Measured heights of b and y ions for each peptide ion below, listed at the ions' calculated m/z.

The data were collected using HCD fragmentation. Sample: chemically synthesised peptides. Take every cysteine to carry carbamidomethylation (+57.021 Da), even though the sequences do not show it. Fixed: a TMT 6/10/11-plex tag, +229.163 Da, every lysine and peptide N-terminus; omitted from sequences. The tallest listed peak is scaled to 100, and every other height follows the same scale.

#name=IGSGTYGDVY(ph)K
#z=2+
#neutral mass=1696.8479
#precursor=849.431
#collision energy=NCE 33
m/z (Th) & rel. int. & Ion \\
343.254 & 95 & b1 \\
376.276 & 44 & y1 \\
400.276 & 32 & b2 \\
487.308 & 31 & b3 \\
527.246 & 2 & y6^2 \\
544.329 & 18 & b4 \\
619.305 & 33 & y2 \\
645.377 & 30 & b5 \\
718.374 & 100 & y3 \\
808.440 & 34 & b6 \\
833.401 & 16 & y4 \\
865.462 & 14 & b7 \\
890.422 & 44 & y5 \\
980.489 & 84 & b8 \\
1053.486 & 20 & y6 \\
1079.557 & 13 & b9 \\
1154.533 & 9 & y7 \\
1211.555 & 15 & y8 \\
1298.587 & 9 & y9 \\
1322.587 & 7 & b10 \\
1355.608 & 35 & y10 \\
$$$$

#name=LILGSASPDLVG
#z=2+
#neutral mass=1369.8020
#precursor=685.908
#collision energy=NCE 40
m/z (Th) & rel. int. & Ion \\
175.108 & 20 & y2 \\
343.254 & 71 & b1 \\
456.338 & 93 & b2 \\
569.422 & 67 & b3 \\
626.444 & 56 & b4 \\
713.476 & 83 & b5 \\
784.513 & 87 & b6 \\
871.545 & 100 & b7 \\
1083.625 & 86 & b9 \\
1196.709 & 4 & b10 \\
$$$$

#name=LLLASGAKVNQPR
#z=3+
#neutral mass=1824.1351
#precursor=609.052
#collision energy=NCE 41
m/z (Th) & rel. int. & Ion \\
175.119 & 24 & y1 \\
272.172 & 31 & y2 \\
343.254 & 100 & b1 \\
400.230 & 11 & y3 \\
456.338 & 96 & b2 \\
485.803 & 3 & y6^2 \\
514.273 & 15 & y4 \\
521.322 & 4 & y7^2 \\
549.833 & 10 & y8^2 \\
569.422 & 60 & b3 \\
606.908 & 51 & b8^2 \\
613.342 & 17 & y5 \\
628.867 & 24 & y10^2 \\
640.460 & 35 & b4 \\
656.442 & 13 & b9^2 \\
685.409 & 31 & y11^2 \\
713.463 & 24 & b10^2 \\
727.492 & 11 & b5 \\
741.951 & 38 & y12^2 \\
777.493 & 10 & b11^2 \\
784.513 & 12 & b6 \\
855.550 & 12 & b7 \\
970.600 & 10 & y6 \\
1041.637 & 4 & y7 \\
1098.658 & 19 & y8 \\
1185.690 & 25 & y9 \\
1256.727 & 32 & y10 \\
1369.811 & 15 & y11 \\
1482.895 & 5 & y12 \\
$$$$

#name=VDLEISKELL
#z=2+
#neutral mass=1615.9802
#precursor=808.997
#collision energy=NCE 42
m/z (Th) & rel. int. & Ion \\
132.102 & 1 & y1 \\
329.239 & 26 & b1 \\
444.266 & 100 & b2 \\
557.350 & 23 & b3 \\
622.387 & 13 & b7^2 \\
686.392 & 71 & b4 \\
686.908 & 25 & b8^2 \\
731.486 & 10 & y4 \\
743.450 & 7 & b9^2 \\
799.476 & 23 & b5 \\
818.518 & 25 & y5 \\
886.508 & 12 & b6 \\
931.603 & 11 & y6 \\
1060.645 & 8 & y7 \\
1173.729 & 8 & y8 \\
1288.756 & 6 & y9 \\
$$$$